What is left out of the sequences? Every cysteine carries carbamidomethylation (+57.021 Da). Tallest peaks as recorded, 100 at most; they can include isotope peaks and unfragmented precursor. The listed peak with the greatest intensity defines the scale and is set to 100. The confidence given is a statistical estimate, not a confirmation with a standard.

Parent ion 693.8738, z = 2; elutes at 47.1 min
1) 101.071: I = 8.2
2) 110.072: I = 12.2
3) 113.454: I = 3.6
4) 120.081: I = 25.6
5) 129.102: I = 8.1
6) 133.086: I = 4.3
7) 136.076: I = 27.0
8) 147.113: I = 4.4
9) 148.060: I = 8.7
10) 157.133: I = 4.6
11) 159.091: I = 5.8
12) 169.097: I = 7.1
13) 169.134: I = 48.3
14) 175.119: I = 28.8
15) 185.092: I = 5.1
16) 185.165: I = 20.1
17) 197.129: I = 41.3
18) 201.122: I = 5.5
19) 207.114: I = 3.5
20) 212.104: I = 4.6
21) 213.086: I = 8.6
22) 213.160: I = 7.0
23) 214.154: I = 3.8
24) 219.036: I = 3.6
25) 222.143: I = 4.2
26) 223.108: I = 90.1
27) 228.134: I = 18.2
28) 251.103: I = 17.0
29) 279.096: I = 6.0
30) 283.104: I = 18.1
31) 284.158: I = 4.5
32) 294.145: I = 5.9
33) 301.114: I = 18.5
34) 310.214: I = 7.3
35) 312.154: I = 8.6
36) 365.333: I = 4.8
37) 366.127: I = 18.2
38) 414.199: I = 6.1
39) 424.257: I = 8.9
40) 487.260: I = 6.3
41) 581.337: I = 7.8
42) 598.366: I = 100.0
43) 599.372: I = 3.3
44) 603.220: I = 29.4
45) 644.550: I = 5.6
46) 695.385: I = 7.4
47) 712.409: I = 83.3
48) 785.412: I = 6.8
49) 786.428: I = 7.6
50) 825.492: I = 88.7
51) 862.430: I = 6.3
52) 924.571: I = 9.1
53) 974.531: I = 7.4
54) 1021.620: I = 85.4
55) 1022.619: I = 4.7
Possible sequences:
1) SYDPVLNPVLNR: 99%
Modifications: none; Formula: C62H99N17O19; Monoisotopic mass: 1385.7303 Da; Matched intensity: 75%; Backbone bonds with an ion: 7 of 11; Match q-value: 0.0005; Precursor neutral mass: 1385.733 Da; Peptide ends: one end was not made by the enzyme
Fragment ions: 136.076 = immonium Y; 169.134 = internal PV-CO; 175.119 = y1; 185.092 = internal DP-CO; 185.165 = internal VL-CO; 197.129 = internal PV; 212.104 = internal NP; 213.086 = internal DP; 213.160 = internal VL; 223.108 = a2; 228.134 = internal LN; 251.103 = b2; 279.096 = internal YD; 310.214 = internal PVL; 312.154 = internal DPV; 366.127 = b3; 424.257 = internal PVLN; 581.337 = y5-NH3; 598.366 = y5; 599.372 = y5 iso1; 712.409 = y6; 825.492 = y7; 924.571 = y8; 1021.620 = y9; 1022.619 = y9 iso1

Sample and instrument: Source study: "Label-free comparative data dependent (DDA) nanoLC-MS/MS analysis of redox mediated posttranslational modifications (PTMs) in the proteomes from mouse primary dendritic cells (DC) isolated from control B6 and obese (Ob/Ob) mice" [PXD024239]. The biological material was derived from Mus musculus. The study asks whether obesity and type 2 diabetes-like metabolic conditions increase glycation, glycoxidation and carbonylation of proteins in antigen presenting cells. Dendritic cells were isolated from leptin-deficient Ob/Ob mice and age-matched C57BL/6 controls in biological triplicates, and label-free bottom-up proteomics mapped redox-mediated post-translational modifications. The enzyme used for digestion was trypsin. MS instrument: Q Exactive HF.